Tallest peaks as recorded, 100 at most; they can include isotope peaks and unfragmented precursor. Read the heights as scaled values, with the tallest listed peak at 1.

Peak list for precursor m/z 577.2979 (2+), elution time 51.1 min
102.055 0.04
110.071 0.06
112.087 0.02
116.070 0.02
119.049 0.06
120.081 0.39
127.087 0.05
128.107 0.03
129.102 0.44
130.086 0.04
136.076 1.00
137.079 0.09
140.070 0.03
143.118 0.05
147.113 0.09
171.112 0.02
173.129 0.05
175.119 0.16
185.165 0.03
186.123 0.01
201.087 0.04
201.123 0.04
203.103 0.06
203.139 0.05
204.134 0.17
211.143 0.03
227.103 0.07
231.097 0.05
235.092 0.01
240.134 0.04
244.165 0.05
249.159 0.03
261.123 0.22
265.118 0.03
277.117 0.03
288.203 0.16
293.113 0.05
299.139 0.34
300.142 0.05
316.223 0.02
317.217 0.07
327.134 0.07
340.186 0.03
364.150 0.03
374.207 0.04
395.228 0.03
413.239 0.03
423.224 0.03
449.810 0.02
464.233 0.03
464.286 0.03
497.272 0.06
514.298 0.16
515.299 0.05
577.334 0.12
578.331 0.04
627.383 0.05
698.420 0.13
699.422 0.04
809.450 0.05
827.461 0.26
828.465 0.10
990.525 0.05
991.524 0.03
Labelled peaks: imm E at 102.055, imm R-NH3 at 112.087, imm Y at 136.076, imm Y 13C at 137.079, y1 at 175.119, internal EA at 201.087, internal LP at 211.143, internal PE at 227.103, internal YE-CO at 265.118, y2 at 288.203, internal YE at 293.113, a2 at 299.139, a2 13C at 300.142, b2 at 327.134, internal LPE at 340.186, internal YEA at 364.150, y4-NH3 at 497.272, y4 at 514.298, y4 13C at 515.299, y5 at 627.383, y6 at 698.420, y6 13C at 699.422, y7-H2O at 809.450, y7 at 827.461, y7 13C at 828.465, y8 at 990.525, y8 13C at 991.524
Interpretation: YYEALPELR (99%)
Modifications: none
Elemental formula: C54H80N12O16
Precursor mass error: -0.2 ppm
Explained intensity: 55%
Bonds covered: 7 of 8
Species: Equus caballus
Observed mass: 1152.581 Da
Cleavage: one end was not made by the enzyme
Residues whose order the peaks leave open: P6-E7

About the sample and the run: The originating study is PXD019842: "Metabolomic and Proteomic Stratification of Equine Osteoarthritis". Organism: Equus caballus. Synovial fluid treated with hyaluronidase and filtered; native or ProteoMiner-depleted; trypsin (plus Lys-C for depleted) digestion; nanoLC Q Exactive, 60, 90 or 120 min gradients. Proteins were subjected to digestion with trypsin. Acquisition instrument: Q Exactive.